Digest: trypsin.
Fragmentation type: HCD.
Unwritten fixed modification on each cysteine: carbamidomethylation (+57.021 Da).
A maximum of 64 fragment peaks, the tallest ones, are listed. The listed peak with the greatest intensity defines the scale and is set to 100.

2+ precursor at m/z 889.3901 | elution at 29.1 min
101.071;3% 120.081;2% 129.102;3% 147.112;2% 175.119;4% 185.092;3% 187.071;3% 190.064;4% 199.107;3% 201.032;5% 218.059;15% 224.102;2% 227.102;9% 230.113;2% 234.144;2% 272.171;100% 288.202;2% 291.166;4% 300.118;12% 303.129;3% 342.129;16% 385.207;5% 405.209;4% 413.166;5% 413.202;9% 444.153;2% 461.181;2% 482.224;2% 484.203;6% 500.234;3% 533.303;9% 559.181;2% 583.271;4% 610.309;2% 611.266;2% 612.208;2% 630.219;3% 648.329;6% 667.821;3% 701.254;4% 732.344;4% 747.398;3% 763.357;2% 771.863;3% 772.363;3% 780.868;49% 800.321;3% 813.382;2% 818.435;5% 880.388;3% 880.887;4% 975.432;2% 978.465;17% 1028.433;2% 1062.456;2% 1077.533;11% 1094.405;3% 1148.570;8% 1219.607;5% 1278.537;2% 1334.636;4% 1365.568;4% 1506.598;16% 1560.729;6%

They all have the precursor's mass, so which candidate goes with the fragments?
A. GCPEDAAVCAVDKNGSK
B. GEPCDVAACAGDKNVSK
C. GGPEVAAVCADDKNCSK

Best fit: A
Ion types: b and y; matched: 24 for A, 13 for B and 2 for C.

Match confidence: 0.90
Identified fragments: 147.112 (y1) | 234.144 (y2) | 291.166 (y3) | 405.209 (y4) | 533.303 (y5) | 648.329 (y6) | 747.398 (y7) | 818.435 (y8) | 978.465 (y9) | 1077.533 (y10) | 1148.570 (y11) | 1219.607 (y12) | 610.309 (y12^2) | 1334.636 (y13) | 667.821 (y13^2) | 732.344 (y14^2) | 1560.729 (y15) | 780.868 (y15^2) | 218.059 (b2) | 444.153 (b4) | 559.181 (b5) | 630.219 (b6) | 701.254 (b7) | 800.321 (b8) | 129.102 (y1-18) | 771.863 (y15-18^2) | 612.208 (b6-18) | 190.064 (a2) | 880.388 (precursor-18^2) | 880.887 (precursor-17^2) | 187.071 (internal-DA) | 199.107 (internal-PE-28) | 227.102 (internal-PE) | 342.129 (internal-PED) | 413.166 (internal-PEDA) | 484.203 (internal-PEDAA) | 583.271 (internal-PEDAAV) | 772.363 (y15-18^2+i)